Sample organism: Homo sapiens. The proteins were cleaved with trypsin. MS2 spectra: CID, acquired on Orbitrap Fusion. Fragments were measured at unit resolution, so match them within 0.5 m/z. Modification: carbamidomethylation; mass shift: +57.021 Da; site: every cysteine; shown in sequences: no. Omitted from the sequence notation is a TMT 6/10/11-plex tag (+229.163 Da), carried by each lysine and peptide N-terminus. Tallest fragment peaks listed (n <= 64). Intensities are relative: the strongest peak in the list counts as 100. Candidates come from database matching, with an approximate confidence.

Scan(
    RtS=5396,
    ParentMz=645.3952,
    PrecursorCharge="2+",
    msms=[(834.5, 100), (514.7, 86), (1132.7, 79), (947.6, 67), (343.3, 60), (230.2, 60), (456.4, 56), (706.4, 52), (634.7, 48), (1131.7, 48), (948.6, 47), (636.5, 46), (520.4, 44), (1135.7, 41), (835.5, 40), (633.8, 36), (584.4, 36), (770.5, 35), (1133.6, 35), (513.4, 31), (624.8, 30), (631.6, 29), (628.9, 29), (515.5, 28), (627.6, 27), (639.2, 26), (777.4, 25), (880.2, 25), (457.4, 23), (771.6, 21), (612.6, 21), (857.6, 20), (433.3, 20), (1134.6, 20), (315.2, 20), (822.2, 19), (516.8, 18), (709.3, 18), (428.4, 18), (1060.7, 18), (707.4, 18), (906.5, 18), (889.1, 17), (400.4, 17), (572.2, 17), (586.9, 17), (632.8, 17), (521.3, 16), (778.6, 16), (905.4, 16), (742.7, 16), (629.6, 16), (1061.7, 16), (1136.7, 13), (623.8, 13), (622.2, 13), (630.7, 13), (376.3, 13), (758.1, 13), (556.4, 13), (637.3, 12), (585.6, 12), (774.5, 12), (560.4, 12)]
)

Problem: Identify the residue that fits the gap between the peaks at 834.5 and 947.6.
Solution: Spacing 113.1 -> leucine or isoleucine (L/I), residue mass 113.1.

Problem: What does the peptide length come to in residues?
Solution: It has 9 residues.

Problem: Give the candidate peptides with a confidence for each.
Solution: LLGAGESGK (0.99)

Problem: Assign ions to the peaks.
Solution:
a1 315.2
b1 343.3
y1 376.3
a2 428.4
y2 433.3
b2 456.4
b2 13C 457.4
b3 513.4
y3 520.4
y3 13C 521.3
a4 556.4
b4 584.4
b4 13C 585.6
prec-H2O(2+) 636.5
y5 706.4
y5 13C 707.4
b6 770.5
b6 13C 771.6
y6 777.4
y6 13C 778.6
y7 834.5
y7 13C 835.5
b7 857.6
y8 947.6
y8 13C 948.6

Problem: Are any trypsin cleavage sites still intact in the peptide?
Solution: No site was missed.

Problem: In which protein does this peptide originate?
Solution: Guanine nucleotide-binding protein G(s) subunit alpha isoforms short (GNAS, P63092), residues 45 to 53; the same sequence is also encoded elsewhere (other genes: 10).

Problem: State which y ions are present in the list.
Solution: y1, y2, y3, y5, y6, y7 and y8.

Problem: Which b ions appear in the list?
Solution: b1, b2, b3, b4, b6 and b7.